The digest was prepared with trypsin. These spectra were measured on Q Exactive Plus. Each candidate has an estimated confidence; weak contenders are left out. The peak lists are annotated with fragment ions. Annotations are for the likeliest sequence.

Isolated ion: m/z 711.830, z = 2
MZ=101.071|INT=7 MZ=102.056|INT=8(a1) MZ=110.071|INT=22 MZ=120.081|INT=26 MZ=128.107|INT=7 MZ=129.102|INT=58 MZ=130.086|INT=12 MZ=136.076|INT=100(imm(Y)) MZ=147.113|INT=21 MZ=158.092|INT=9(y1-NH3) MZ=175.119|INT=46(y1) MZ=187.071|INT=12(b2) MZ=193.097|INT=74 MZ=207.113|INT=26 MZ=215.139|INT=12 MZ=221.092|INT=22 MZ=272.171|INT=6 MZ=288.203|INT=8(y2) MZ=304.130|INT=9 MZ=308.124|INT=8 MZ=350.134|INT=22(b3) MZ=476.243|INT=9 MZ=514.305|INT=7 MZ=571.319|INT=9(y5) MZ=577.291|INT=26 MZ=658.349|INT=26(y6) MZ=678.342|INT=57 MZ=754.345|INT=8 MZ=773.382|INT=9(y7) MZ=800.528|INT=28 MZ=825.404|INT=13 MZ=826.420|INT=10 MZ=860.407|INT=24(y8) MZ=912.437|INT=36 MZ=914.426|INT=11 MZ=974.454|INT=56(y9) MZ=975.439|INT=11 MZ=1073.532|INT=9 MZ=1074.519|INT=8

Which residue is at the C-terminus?
Arginine, written R.

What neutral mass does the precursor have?
That works out to 1421.645 Da: (m/z − 1.00728) × 2.

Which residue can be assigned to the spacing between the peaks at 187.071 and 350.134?
Gap: 163.063 | Match: tyrosine (Y) | Residue mass: 163.063

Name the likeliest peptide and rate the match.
{"EGYVNSDSGPELR": "99%"}

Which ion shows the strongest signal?
The peak at m/z 136.076 is assigned to imm(Y), which represents the immonium ion of tyrosine.